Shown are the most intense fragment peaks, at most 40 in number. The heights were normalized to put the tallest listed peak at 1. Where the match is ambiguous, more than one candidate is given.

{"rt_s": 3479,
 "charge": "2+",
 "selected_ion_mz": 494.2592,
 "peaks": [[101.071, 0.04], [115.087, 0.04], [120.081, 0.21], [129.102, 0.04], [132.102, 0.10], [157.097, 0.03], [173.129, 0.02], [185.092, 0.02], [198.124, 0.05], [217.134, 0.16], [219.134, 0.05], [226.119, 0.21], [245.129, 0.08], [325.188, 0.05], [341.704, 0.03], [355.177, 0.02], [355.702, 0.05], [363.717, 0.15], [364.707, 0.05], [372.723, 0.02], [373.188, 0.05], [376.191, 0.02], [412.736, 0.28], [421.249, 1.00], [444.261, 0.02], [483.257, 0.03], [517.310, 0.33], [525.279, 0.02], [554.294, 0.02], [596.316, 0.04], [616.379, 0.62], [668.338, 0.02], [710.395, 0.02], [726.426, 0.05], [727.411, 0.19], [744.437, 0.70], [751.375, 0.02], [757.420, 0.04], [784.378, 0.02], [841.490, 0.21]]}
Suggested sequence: SPLGQANTSL
Posterior probability: 90%
Competing matches: nothing close
Modifications: none
Chemical formula: C41H70N12O16
Backbone bonds with an ion: 6 of 9
From protein: Sialoadhesin (SIGLEC1, Q9BZZ2)
Residues: 1245-1254
Precursor neutral mass: 986.504 Da
Order not shown by the fragments: S1-P2, L3-Q5
Explained peaks:
y1 132.102
y2 219.134
b2 185.092
b5 483.257
b6 554.294
b7 668.338
b8-H2O 751.375
a2 157.097
imm(Q) 101.071
Likely also present: FPQVGRTAL/2 at m/z 494.78, with b2 245.129, b3 373.188, y5 517.310, y6 616.379, y7 744.437, y8 841.490

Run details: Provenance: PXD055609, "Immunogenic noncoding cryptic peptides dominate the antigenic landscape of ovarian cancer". The sample derives from Homo sapiens. Experimental condition: clinical group: metastatic ovarian cancer; extract: HLA class I immunopeptidome. These peptides were analyzed without prior protease digestion. Instrument: Orbitrap Eclipse (fragmentation by HCD).